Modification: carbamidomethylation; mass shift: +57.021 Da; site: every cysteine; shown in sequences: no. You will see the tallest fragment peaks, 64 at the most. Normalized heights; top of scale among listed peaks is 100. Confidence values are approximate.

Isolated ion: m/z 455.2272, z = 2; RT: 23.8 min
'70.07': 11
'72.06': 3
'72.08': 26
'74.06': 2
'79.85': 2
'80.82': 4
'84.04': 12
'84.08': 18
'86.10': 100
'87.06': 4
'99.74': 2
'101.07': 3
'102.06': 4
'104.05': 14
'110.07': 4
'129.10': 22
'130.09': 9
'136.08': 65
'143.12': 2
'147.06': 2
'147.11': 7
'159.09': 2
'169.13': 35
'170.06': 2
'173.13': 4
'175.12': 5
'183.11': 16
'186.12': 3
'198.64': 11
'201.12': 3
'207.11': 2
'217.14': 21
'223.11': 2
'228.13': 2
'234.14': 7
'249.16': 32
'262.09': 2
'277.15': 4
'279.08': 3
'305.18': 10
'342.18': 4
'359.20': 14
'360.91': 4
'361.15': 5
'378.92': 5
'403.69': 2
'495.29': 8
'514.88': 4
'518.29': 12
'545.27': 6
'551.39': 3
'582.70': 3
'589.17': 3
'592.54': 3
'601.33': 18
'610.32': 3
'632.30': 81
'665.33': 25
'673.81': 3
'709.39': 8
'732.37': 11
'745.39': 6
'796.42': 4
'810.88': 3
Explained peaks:
- 72.08: V immonium
- 84.08: K-NH3 immonium
- 86.10: L/I immonium
- 87.06: N immonium
- 104.05: M immonium
- 129.10: y1-H2O
- 130.09: y1-NH3
- 147.11: y1
- 217.14: a2
- 234.14: y2
- 305.18: y3
- 361.15: internal M(ox)NV
- 518.29: y5
- 601.33: y6-CH4SO
- 665.33: y6
- 732.37: y7-CH4SO
Match: LMM(ox)NVASK
P(correct): 80%
Alternatives: YLSGEPSR via the M+1 peak (5%)

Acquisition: Species sampled: Schistosoma mansoni. The sample was digested using trypsin. Acquisition was done on Q Exactive HF.